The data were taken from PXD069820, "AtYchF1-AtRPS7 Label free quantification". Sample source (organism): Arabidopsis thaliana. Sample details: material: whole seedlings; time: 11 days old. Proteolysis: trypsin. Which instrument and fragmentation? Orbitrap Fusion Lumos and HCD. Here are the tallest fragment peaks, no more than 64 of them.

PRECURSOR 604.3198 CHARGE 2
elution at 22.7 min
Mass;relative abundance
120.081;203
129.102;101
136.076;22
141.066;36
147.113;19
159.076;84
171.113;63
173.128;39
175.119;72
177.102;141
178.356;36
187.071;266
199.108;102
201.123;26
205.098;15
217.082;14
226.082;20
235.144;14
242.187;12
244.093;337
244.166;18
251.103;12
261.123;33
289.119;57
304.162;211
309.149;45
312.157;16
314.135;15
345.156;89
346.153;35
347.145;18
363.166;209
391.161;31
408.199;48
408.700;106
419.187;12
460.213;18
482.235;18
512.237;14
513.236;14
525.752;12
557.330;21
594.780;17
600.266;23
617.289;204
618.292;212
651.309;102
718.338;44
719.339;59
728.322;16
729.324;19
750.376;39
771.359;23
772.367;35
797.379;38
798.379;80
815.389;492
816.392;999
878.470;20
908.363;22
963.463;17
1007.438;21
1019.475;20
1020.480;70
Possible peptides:
- DTLKVPYESR, 90%
Mass error: +0.5 ppm | Share of listed intensity explained: 6% | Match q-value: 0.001 | Residues whose order the peaks leave open: D1-T2, P6-S9
Explained peaks:
mz,ion
175.12,y(1)
651.31,y(5)
750.38,y(6)
878.47,y(7)
217.08,b(2)
557.33,b(5)
312.16,b(3)-H2O
136.08,imm(Y)
Looks chimeric with: GEGFPTPTDER/2 at m/z 603.28, with b(2) 187.07, b(3) 244.09, y(2) 304.16, b(4) 391.16, y(3) 419.19, y(5) 617.29, y(6) 718.34, y(7) 815.39, y(9) 1019.48